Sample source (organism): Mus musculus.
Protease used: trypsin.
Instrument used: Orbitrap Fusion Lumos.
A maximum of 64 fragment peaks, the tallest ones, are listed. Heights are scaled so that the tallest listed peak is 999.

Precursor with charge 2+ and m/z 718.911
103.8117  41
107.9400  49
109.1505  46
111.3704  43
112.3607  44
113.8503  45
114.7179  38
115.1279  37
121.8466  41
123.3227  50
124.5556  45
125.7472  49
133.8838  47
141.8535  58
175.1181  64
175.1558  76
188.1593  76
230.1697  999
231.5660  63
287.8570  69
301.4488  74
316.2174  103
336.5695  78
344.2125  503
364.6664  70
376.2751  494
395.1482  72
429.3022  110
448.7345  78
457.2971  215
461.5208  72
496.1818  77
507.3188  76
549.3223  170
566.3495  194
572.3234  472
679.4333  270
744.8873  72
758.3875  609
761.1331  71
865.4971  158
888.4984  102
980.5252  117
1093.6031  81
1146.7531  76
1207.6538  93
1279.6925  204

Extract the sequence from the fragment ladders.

The 2+ precursor at m/z 718.911 corresponds to a neutral mass of 1435.807 Da.

y ions in order from the C-terminus, measured from water plus a proton (19.018):
y1 376.2751: +357.2573 = K(+229.16)
y2 566.3495: +190.0744 = W(+3.99)
y3 679.4333: +113.0838 = L/I
y(n) 865.4971: +186.0638 = a gap (could be W, or A + D, or E + G, in either order)
y(n) 980.5252: +115.0281 = D
y(n) 1093.6031: +113.0779 = L/I
Remaining mass between the last y ion and MH+: 343.21 = N with the terminal +229.16

b series, read from the N-terminus, beginning at a proton (1.007):
b1 344.2125: +343.2052 = N with the terminal +229.16
b2 457.2971: +113.0846 = L/I
b3 572.3234: +115.0263 = D
b(n) 758.3875: +186.0641 = a gap (could be W, or A + D, or E + G, in either order)
Remaining mass between the last b ion and MH+ - H2O: 660.42 = a gap that this step does not resolve

Putting the steps together: (tmt)-NLD{186.0641}LW(kyn)K(tmt). This is not a full sequence. Read L as L or I.

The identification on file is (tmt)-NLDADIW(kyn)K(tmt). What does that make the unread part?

- AD: calculated 186.064, observed 186.0641
Its calculated mass is 1435.808 Da, and the precursor gives 1435.807.

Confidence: probable, 90%
Fragment matches: {"230.1697": "tag ion", "316.2174": "a1", "344.2125": "b1", "376.2751": "y1", "429.3022": "a2", "457.2971": "b2", "549.3223": "y2-NH3", "566.3495": "y2", "572.3234": "b3", "679.4333": "y3", "758.3875": "b5", "865.4971": "y5", "980.5252": "y6", "1093.6031": "y7"}